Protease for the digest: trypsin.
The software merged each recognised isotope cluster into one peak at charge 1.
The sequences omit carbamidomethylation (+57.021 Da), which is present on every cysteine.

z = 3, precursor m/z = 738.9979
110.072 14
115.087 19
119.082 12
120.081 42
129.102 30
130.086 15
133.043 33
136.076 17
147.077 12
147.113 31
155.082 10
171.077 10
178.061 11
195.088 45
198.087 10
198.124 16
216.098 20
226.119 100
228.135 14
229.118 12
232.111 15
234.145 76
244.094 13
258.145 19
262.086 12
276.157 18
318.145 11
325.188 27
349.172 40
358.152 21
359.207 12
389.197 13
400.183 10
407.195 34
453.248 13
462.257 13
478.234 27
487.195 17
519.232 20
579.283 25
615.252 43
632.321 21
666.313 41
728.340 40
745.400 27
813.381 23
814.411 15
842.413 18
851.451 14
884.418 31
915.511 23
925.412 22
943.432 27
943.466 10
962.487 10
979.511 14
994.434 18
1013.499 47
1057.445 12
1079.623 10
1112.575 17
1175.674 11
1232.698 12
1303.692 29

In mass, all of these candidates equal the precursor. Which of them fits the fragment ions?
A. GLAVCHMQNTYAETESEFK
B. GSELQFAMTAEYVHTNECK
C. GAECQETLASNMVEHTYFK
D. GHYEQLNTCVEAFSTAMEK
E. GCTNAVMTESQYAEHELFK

Result: D, GHYEQLNTCVEAFSTAMEK. Count the b and y ions that match: 1 for A, 1 for B, 1 for C, 14 for D and 1 for E.

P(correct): 99%
Fragment assignments: 147.113 y1, 276.157 y2, 407.195 y3, 478.234 y4, 579.283 y5, 666.313 y6, 813.381 y7, 884.418 y8, 195.088 b2, 358.152 b3, 487.195 b4, 615.252 b5, 728.340 b6, 943.432 b8, 129.102 y1-H2O, 130.086 y1-NH3, 258.145 y2-H2O, 925.412 b8-H2O, 110.072 Imm-H, 120.081 Imm-F, 133.043 Imm-C(cam), 136.076 Imm-Y